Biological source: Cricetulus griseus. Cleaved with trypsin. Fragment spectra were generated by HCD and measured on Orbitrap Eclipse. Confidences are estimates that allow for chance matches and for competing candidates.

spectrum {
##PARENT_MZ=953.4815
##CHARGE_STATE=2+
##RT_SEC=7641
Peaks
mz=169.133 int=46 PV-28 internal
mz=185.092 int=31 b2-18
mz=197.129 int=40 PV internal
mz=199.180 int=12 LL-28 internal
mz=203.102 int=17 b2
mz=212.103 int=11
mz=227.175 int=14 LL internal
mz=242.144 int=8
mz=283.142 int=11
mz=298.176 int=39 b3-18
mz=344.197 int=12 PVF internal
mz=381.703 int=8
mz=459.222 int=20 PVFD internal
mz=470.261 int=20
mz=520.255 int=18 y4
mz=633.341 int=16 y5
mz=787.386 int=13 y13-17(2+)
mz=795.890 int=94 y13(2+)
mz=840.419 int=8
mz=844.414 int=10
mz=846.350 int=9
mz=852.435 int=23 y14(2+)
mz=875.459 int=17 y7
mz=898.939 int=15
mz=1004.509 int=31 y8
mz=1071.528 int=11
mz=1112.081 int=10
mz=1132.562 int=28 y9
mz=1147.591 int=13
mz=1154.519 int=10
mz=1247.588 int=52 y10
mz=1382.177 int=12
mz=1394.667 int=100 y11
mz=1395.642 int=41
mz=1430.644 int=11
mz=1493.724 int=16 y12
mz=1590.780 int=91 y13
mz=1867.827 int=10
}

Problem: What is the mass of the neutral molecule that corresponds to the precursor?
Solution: The value is 1904.948 Da, the product of (m/z − 1.00728) and 2.

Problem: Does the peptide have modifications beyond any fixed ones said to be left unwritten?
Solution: No modification to report.

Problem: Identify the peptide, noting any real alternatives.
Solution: {"TTLPVFDQEELLECIR": "99%"}